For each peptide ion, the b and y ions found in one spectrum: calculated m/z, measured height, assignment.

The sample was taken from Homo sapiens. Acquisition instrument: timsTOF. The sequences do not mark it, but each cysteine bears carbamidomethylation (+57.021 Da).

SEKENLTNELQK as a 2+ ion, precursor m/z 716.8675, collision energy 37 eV
474.219	311	b4
517.298	311	y4
631.341	197	y5
732.389	999	y6
802.394	311	b7
845.473	475	y7
959.516	186	y8
1045.480	279	b9
1088.558	273	y9
1158.564	273	b10

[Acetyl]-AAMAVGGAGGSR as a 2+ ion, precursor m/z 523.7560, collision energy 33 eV
175.119	45	y1
185.092	71	b2
316.133	278	b3
319.172	70	y3
376.194	48	y4
387.170	182	b4
447.231	44	y5
486.238	29	b5
504.252	185	y6
543.260	18	b6
561.274	999	y7
600.281	31	b7
660.342	772	y8
731.379	490	y9
862.420	98	y10
872.393	33	b11
933.457	43	y11

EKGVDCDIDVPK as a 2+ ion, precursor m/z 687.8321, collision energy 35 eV
244.166	654	y2
258.145	666	b2
571.345	999	y5
846.403	428	y7
961.430	725	y8
1060.498	155	y9
1117.519	309	y10
1131.499	119	b10

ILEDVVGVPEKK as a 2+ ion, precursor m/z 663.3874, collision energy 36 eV
275.208	506	y2
356.218	317	b3
471.245	921	b4
501.303	317	y4
570.313	781	b5
600.372	77	y5
657.393	711	y6
726.403	556	b7
756.461	999	y7
855.530	478	y8
970.557	176	y9
1051.567	155	b10
1099.599	274	y10
1212.683	352	y11

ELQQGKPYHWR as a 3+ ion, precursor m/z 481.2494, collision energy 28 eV
361.198	240	y2
379.690	349	y5^2
443.738	269	y6^2
472.248	292	y7^2
472.745	240	b8^2
498.257	220	y3
499.251	243	b4
536.278	252	y8^2
600.307	220	y9^2
656.849	567	y10^2
661.320	278	y4
684.367	143	b6
758.373	999	y5
886.468	166	y6
943.490	112	y7
944.484	192	b8

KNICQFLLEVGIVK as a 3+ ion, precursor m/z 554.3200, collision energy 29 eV
246.181	251	y2
356.229	63	b3
359.265	422	y3
416.287	514	y4
515.355	137	y5
516.260	565	b4
644.318	205	b5
644.398	999	y6
757.482	697	y7
791.387	308	b6
870.566	422	y8
904.471	457	b7
1017.634	205	y9

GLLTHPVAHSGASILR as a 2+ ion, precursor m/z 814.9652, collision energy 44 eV
288.203	580	y2
522.303	730	b5
616.378	279	y6
703.410	859	y7
718.425	999	b7
840.469	258	y8
911.506	945	y9
1010.574	236	y10
1070.574	634	b11
1107.627	365	y11
1454.811	354	b15

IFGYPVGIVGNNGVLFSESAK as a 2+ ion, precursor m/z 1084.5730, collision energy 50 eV
318.181	311	b3
481.245	999	b4
521.257	467	y5
578.297	467	b5
668.325	393	y6
677.366	147	b6
734.387	884	b7
781.409	311	y7
847.471	336	b8
937.499	868	y9
946.540	663	b9

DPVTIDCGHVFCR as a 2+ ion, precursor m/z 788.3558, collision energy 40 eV
312.155	727	b3
335.150	679	y2
413.203	543	b4
482.218	534	y3
526.287	863	b5
581.286	175	y4
775.367	116	y6
935.397	999	y7
1050.424	194	y8
1094.494	87	b10
1163.508	378	y9
1264.556	291	y10

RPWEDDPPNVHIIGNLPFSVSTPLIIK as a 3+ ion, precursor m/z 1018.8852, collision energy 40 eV
684.310	620	b5
728.852	746	b12^2
785.394	930	b13^2
799.337	930	b6
813.905	850	b14^2
927.468	999	b16^2
1128.659	299	y21^2
1201.719	769	y11
1206.554	299	b10